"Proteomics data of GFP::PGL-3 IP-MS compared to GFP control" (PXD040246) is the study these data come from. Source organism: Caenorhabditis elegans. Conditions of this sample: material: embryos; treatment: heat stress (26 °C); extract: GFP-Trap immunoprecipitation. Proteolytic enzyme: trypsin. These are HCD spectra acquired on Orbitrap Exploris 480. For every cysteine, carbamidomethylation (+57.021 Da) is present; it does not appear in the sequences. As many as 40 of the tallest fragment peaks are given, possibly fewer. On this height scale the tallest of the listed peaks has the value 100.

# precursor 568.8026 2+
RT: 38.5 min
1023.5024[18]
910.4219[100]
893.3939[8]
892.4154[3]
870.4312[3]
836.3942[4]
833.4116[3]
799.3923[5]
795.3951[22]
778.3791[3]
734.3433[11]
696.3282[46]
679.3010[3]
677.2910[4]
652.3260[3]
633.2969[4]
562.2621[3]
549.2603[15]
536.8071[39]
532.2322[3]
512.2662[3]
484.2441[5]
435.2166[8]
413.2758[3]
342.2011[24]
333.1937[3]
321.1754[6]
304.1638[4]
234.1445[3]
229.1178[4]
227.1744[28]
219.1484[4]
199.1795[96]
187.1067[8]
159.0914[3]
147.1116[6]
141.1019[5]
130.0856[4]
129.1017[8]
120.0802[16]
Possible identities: {"LLDVFNNSSK": "very strong"}
Mods: none
Chemical formula: C50H81N13O17
Share of listed intensity explained: 79%
Bonds covered: 9 of 9
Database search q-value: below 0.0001
Protein match: Ras-related GTP-binding protein C (ragc-1, G5EGB3)
Position in protein: 210-219
Order not fixed by the main ion series: none
Peaks accounted for: immonium F at 120.0802; y1-H2O+ at 129.1017; y1-NH3+ at 130.0856; y1+ at 147.1116; a2+ at 199.1795; b2+ at 227.1744; internal-LD at 229.1178; y2+ at 234.1445; y3+ at 321.1754; b3+ at 342.2011; y4+ at 435.2166; y5-NH3+ at 532.2322; y5+ at 549.2603; y6-NH3+ at 679.3010; y6+ at 696.3282; y7+ at 795.3951; b7-NH3+ at 799.3923; y8-H2O+ at 892.4154; y8-NH3+ at 893.3939; y8+ at 910.4219; y9+ at 1023.5024